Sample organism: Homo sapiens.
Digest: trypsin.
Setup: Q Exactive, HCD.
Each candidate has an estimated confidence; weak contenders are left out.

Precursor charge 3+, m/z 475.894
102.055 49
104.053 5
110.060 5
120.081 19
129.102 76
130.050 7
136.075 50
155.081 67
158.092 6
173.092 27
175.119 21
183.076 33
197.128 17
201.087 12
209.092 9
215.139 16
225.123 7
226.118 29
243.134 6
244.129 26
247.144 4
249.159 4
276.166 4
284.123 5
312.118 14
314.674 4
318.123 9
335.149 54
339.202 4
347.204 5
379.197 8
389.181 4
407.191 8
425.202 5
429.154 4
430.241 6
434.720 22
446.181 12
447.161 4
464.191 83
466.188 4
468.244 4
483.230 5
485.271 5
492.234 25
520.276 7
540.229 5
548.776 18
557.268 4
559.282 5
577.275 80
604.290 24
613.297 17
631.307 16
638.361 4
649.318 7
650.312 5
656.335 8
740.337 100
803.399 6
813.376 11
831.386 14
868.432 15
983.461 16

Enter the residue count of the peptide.
11 amino acid residues.

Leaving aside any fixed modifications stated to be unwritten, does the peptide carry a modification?
Yes, specifically carbamidomethylation on C10.

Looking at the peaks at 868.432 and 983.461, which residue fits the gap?
The gap equals 115.029 and corresponds to aspartate (D), which has a residue mass of 115.027.

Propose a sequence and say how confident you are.
1. EAELDKYLEC(+57.02)R [99%]

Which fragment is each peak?
ion	m/z
y1	175.119
y2	335.149
y3	464.191
y4	577.275
y5	740.337
y6	868.432
y6²⁺	434.720
y7	983.461
y7²⁺	492.234
y8²⁺	548.776
y9²⁺	613.297
b2	201.087
b7²⁺	425.202
y1-NH3	158.092
y2-NH3	318.123
y3-H2O	446.181
y3-NH3	447.161
y7-H2O²⁺	483.230
y9-H2O²⁺	604.290
b2-H2O	183.076
b3-H2O	312.118
b5-H2O	540.229
b7-H2O	831.386
a1	102.055
a2	173.092
EL-CO internal	215.139
EL-H2O internal	225.123
EL internal	243.134
DK internal	244.129
DKY internal	407.191
LDKY internal	520.276
immonium Y	136.075

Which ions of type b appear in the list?
b2 and b7.

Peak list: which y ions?
y1, y2, y3, y4, y5, y6, y7, y8 and y9.

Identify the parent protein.
Protein phosphatase 1A (PPM1A, P35813), residues 305 to 315.

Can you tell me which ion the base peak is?
At m/z 740.337: y5, corresponding to the last 5 residues (YLECR), charge 1+.